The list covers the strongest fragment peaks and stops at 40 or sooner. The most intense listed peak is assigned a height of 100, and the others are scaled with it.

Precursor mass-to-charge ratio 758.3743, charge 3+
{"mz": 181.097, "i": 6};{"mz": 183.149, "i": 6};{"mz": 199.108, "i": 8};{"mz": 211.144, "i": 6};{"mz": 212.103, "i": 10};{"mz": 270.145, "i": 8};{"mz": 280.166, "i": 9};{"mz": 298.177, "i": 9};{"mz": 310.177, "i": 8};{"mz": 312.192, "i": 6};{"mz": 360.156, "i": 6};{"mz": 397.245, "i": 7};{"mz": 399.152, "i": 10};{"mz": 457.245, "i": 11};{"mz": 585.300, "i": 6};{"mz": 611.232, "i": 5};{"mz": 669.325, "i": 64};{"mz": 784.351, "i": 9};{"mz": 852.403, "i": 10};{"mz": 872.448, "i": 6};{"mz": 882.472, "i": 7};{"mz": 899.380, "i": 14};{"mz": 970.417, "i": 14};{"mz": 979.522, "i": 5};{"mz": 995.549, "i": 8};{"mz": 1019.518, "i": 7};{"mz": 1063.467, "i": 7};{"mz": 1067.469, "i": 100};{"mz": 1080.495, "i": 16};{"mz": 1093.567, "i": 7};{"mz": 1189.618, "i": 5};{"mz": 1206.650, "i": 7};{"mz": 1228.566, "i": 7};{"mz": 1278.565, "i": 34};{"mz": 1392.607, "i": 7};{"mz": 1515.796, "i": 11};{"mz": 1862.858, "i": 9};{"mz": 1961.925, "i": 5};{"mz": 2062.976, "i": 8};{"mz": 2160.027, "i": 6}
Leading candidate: IPTVVQDKNPNPADDPDFYK (confidence 0.99)
PTMs: none; Monoisotopic mass: 2272.1012 Da; Error: -0.0 ppm; Explained intensity: 80%; Cleavages seen: 13 of 19; Protein match: Carboxypeptidase S (CPS1, P27614); Residues: 100-119; Precursor neutral mass: 2272.101 Da; Order not fixed by the main ion series: V5-K8, P10-N11, P16-D17, Y19-K20
Matched peaks: y(2) 310.177, y(3) 457.245, y(5) 669.325, y(6) 784.351, y(7) 899.380, y(8) 970.417, y(9) 1067.469, y(11) 1278.565, y(12) 1392.607, y(16) 1862.858, y(17) 1961.925, y(18) 2062.976, y(19) 2160.027, b(2) 211.144, b(3) 312.192, b(9) 995.549, b(11) 1206.650, b(11)-NH3 1189.618, a(2) 183.149, internal PT-H2O 181.097, internal PT 199.108, internal NP 212.103, internal PTV-H2O 280.166, internal PTV 298.177, internal PDF 360.156, internal PTVV 397.245, internal PADD 399.152, internal PADDPD 611.232

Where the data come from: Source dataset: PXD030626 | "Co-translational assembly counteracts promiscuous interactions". In terms of species, the sample is from Saccharomyces cerevisiae. Sample conditions: material: affinity pull-down eluate. The enzyme used for digestion was trypsin. The instrument in this experiment was Orbitrap Fusion Lumos. Note that fragments of known charge are reported as if singly charged.